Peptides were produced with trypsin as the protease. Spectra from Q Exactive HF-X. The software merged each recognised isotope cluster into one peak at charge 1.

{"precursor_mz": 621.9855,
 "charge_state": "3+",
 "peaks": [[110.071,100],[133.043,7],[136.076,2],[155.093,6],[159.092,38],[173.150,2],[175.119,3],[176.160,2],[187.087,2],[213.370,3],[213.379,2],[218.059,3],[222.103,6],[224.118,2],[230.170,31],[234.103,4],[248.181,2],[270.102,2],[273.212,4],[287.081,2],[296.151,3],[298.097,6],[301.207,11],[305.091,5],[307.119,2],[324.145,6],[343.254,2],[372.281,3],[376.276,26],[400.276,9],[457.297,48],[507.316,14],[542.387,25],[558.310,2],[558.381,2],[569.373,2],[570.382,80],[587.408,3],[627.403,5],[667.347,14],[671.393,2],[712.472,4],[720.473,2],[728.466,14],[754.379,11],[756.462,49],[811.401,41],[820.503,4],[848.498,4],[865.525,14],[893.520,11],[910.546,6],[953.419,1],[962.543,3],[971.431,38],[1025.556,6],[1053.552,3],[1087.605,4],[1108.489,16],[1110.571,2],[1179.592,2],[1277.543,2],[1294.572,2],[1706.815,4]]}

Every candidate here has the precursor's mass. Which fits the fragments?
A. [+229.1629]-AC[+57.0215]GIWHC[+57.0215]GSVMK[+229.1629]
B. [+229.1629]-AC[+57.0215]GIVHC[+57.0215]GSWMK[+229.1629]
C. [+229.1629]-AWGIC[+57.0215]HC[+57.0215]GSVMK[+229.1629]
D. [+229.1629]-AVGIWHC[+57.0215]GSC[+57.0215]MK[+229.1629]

The answer is D, [+229.1629]-AVGIWHC[+57.0215]GSC[+57.0215]MK[+229.1629].

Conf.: 99%
Peaks accounted for: immonium H = 110.071, immonium C(cam) = 133.043, immonium W = 159.092, internal C[+57.0215]G = 218.059, whole tag = 230.170, internal HC[+57.0215]-28 = 270.102, a1 = 273.212, internal C[+57.0215]GS-18 = 287.081, internal WH-28 = 296.151, internal HC[+57.0215] = 298.097, b1 = 301.207, internal C[+57.0215]GS = 305.091, internal WH = 324.145, a2 = 372.281, y1 = 376.276, b2 = 400.276, b3 = 457.297, y2 = 507.316, a4 = 542.387, b4 = 570.382, y3 = 667.347, a5 = 728.466, y4 = 754.379, b5 = 756.462, y5 = 811.401, a6 = 865.525, b6 = 893.520, y6-18 = 953.419, y6 = 971.431, a7 = 1025.556, b7 = 1053.552, y7 = 1108.489, b8 = 1110.571, b9-18 = 1179.592, y8-17 = 1277.543, y8 = 1294.572